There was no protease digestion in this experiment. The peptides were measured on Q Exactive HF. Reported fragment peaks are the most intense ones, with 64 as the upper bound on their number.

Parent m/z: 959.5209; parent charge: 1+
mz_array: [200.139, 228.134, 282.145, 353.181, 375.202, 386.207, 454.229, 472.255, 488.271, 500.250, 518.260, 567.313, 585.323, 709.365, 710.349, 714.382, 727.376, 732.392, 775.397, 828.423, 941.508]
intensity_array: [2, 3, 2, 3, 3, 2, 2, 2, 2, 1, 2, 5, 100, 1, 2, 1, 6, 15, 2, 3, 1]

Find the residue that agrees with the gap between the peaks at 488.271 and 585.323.
Measured gap 97.052 versus residue mass 97.053: a match to proline (P).

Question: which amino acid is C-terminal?
Leucine or isoleucine [L/I].

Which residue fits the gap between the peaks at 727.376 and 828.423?
A gap of 101.047 fits threonine (T), residue mass 101.048.

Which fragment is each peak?
488.271	y5+
585.323	y6+ +P
732.392	y7+ +F
228.134	b2+ +NI
375.202	b3+ +F
472.255	b4+ +P
727.376	b7+ +PSA
828.423	b8+ +T
567.313	y6-H2O+
714.382	y7-H2O+
709.365	b7-H2O+
710.349	b7-NH3+
200.139	a2+
941.508	precursor-H2O+
282.145	PPS internal
353.181	PPSA internal
454.229	PPSAT internal

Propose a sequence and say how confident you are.
NIFPPSATL
Assignment confidence: 0.99
Runners-up: -

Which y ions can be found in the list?
y5, y6 and y7.